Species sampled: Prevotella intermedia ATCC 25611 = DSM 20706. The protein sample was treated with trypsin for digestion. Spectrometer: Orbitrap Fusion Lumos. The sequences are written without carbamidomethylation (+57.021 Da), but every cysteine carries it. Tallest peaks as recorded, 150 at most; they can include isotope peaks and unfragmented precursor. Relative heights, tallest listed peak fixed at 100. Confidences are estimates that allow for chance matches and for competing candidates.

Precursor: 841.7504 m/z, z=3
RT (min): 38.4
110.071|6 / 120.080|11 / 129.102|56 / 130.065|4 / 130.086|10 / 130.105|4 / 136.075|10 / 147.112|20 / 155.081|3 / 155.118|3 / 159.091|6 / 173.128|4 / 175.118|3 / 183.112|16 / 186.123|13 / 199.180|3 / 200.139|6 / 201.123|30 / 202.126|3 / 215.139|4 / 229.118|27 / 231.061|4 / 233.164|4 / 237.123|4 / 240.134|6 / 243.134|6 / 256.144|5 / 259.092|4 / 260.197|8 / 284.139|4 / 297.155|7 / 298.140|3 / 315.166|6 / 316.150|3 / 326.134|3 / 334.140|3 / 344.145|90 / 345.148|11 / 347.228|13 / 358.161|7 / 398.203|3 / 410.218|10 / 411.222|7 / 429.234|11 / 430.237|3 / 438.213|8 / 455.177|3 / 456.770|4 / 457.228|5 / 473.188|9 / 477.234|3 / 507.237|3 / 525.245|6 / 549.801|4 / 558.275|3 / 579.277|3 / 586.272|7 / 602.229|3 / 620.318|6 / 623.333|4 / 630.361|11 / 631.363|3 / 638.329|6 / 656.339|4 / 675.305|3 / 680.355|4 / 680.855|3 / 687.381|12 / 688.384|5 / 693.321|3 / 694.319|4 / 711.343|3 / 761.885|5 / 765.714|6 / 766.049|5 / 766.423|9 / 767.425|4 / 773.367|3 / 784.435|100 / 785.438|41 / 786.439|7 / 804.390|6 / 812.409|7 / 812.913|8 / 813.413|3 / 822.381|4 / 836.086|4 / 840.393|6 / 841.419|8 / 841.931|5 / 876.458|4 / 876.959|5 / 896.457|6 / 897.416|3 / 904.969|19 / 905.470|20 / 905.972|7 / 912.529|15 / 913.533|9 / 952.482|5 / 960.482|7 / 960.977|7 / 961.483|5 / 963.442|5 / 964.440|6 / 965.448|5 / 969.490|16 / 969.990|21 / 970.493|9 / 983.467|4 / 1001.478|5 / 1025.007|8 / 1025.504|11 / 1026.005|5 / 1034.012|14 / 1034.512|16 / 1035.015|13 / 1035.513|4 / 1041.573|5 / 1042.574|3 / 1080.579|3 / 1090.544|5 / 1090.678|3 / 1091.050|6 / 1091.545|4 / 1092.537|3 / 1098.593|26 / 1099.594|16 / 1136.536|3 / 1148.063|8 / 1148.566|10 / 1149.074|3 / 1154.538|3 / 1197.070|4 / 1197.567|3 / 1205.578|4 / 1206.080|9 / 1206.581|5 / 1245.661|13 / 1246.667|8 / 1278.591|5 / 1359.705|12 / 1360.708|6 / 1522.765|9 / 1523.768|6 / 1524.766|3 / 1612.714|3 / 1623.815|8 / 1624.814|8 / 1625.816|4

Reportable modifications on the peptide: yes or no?
No, nothing to report.

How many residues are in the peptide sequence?
It has 22 residues.

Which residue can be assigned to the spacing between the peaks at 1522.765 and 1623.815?
For a gap of 101.050, the match is threonine (T), with residue mass 101.048.

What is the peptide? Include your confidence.
LDDLEEGKTYNFGEKPGPWSLK (0.99)

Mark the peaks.
147.11 = y1 | 260.20 = y2 | 347.23 = y3 | 630.36 = y5 | 687.38 = y6 | 784.44 = y7 | 912.53 = y8 | 456.77 = y8²⁺ | 1041.57 = y9 | 1098.59 = y10 | 549.80 = y10²⁺ | 1245.66 = y11 | 623.33 = y11²⁺ | 1359.71 = y12 | 680.36 = y12²⁺ | 1522.77 = y13 | 761.89 = y13²⁺ | 1623.82 = y14 | 812.41 = y14²⁺ | 876.46 = y15²⁺ | 904.97 = y16²⁺ | 969.49 = y17²⁺ | 1034.01 = y18²⁺ | 1090.54 = y19²⁺ | 1148.06 = y20²⁺ | 765.71 = y20³⁺ | 1205.58 = y21²⁺ | 229.12 = b2 | 344.15 = b3 | 457.23 = b4 | 586.27 = b5 | 1001.48 = b9 | 1278.59 = b11 | 129.10 = y1-H2O | 130.09 = y1-NH3 | 766.42 = y7-H2O | 1080.58 = y10-H2O | 896.46 = y16-NH3²⁺ | 960.48 = y17-H2O²⁺ | 1025.01 = y18-H2O²⁺ | 326.13 = b3-H2O | 983.47 = b9-H2O | 201.12 = a2 | 316.15 = a3 | 429.23 = a4 | 558.28 = a5 | 155.08 = int. PG | 186.12 = int. GK | 215.14 = int. LE-CO | 231.06 = int. DD | 243.13 = int. LE | 256.14 = int. PW-CO | 259.09 = int. EE | 284.14 = int. PW | 297.16 = int. EGK-H2O | 315.17 = int. EGK | 334.14 = int. FGE | 358.16 = int. DLE | 438.21 = int. PGPW | 473.19 = int. DDLE | 525.25 = int. PGPWS | 638.33 = int. PGPWSL | 120.08 = F immonium | 136.08 = Y immonium | 159.09 = W immonium | 130.11 = y1-H2O iso1 | 202.13 = a2 iso1 | 345.15 = b3 iso1 | 430.24 = a4 iso1 | 631.36 = y5 iso1 | 680.86 = y12²⁺ iso1 | 688.38 = y6 iso1 | 766.05 = y20³⁺ iso1 | 767.43 = y7-H2O iso1 | 785.44 = y7 iso1 | 786.44 = y7 iso2 | 812.91 = y14²⁺ iso1 | 813.41 = y14²⁺ iso2 | 876.96 = y15²⁺ iso1 | 905.47 = y16²⁺ iso1 | 905.97 = y16²⁺ iso2 | 913.53 = y8 iso1 | 960.98 = y17-H2O²⁺ iso1 | 961.48 = y17-H2O²⁺ iso2 | 969.99 = y17²⁺ iso1 | 970.49 = y17²⁺ iso2 | 1025.50 = y18-H2O²⁺ iso1 | 1026.01 = y18-H2O²⁺ iso2 | 1034.51 = y18²⁺ iso1 | 1035.02 = y18²⁺ iso2 | 1035.51 = y18²⁺ iso3 | 1042.57 = y9 iso1 | 1091.05 = y19²⁺ iso1 | 1091.55 = y19²⁺ iso2 | 1099.59 = y10 iso1 | 1148.57 = y20²⁺ iso1 | 1149.07 = y20²⁺ iso2 | 1206.08 = y21²⁺ iso1 | 1206.58 = y21²⁺ iso2 | 1246.67 = y11 iso1 | 1360.71 = y12 iso1 | 1523.77 = y13 iso1 | 1524.77 = y13 iso2 | 1624.81 = y14 iso1 | 1625.82 = y14 iso2